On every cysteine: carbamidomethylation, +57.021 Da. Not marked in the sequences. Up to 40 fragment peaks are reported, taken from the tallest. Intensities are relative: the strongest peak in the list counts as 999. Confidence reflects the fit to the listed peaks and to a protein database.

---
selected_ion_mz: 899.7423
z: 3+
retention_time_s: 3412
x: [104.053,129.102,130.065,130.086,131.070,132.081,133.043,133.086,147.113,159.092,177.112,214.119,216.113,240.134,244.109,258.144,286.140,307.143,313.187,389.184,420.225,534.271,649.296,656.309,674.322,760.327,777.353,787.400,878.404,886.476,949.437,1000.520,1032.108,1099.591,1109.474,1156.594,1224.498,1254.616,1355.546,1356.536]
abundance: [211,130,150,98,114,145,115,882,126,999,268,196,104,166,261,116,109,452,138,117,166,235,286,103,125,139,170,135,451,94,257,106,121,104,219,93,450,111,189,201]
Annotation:
147.113,y1
307.143,y2
420.225,y3
534.271,y4
649.296,y5
777.353,y6
878.404,y7
949.437,y8
1109.474,y9
1224.498,y10
1355.546,y11
258.144,b3
389.184,b4
674.322,b7
787.400,b8
886.476,b9
1000.520,b10
1099.591,b11
1156.594,b12
129.102,y1-H2O
130.086,y1-NH3
760.327,y6-NH3
240.134,b3-H2O
656.309,b7-H2O
214.119,int(VN)
216.113,int(GW-CO)
244.109,int(GW)
286.140,int(LDG)
313.187,int(VNV)
104.053,immonium M
133.043,immonium C(cam)
159.092,immonium W
Match: LSGMLDGLVNVGWMDCATQDNLCK 0.99
Chemical formula: C112H181N31O38S4
Error: -0.6 ppm
Explained intensity: 77%
Cleavages seen: 19 of 23
Source protein: DnaJ homolog subfamily C member 10 (DNAJC10, Q8IXB1)
Location: 279-302

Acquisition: Sampled organism(s): Homo sapiens. Sample conditions: material: cultured cells incubated with human plasma; treatment: human plasma and biotin (TurboID proximity labeling); extract: streptavidin pull-down of biotinylated proteins. Enzymatic digestion was performed using trypsin. The fragmentation method was HCD, and the measurements were made on Q Exactive.